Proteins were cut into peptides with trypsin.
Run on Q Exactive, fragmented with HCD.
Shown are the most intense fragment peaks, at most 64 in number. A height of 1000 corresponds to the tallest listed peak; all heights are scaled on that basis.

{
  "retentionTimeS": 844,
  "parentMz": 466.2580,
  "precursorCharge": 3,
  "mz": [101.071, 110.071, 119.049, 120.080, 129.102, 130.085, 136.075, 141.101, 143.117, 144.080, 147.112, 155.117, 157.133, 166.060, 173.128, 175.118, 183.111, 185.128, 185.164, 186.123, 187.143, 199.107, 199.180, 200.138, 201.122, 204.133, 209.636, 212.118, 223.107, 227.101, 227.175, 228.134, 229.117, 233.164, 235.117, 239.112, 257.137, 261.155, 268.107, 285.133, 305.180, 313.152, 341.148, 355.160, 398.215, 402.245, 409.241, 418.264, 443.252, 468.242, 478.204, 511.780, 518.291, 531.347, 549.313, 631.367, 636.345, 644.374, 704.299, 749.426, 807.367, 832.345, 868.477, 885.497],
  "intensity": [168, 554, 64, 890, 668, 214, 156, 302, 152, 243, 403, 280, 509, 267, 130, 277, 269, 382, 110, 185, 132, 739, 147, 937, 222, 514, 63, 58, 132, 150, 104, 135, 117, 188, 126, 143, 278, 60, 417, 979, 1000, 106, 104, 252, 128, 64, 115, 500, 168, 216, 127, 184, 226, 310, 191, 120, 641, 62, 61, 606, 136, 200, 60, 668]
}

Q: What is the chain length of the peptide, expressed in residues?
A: The peptide is 12 residues long.

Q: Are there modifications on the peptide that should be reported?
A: Nope.

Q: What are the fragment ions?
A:
mz,ion
147.112,y1 +K
204.133,y2 +G
305.180,y3 +T
418.264,y4 +I
209.636,y4++
531.347,y5 +L
885.497,y8 +PEQ
443.252,y8++
511.780,y9++ +H
228.134,b2 +NL
129.102,y1-H2O
130.085,y1-NH3
186.123,y2-H2O
201.122,y4-NH3++
868.477,y8-NH3
200.138,a2
355.160,PEQ internal
398.215,LFH internal
468.242,PEQL internal
101.071,immonium Q
110.071,immonium H
120.080,immonium F

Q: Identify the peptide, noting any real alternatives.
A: NLFHPEQLITGK
Probability correct: 0.99

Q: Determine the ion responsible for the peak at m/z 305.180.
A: Ion y3 is the peak at m/z 305.180: the last 3 residues (TGK), charge 1+.

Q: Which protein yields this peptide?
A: Tubulin alpha chain (tubA, P32255, Dictyostelium discoideum), residues 91 to 102.

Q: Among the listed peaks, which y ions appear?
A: y1, y2, y3, y4, y5, y8 and y9.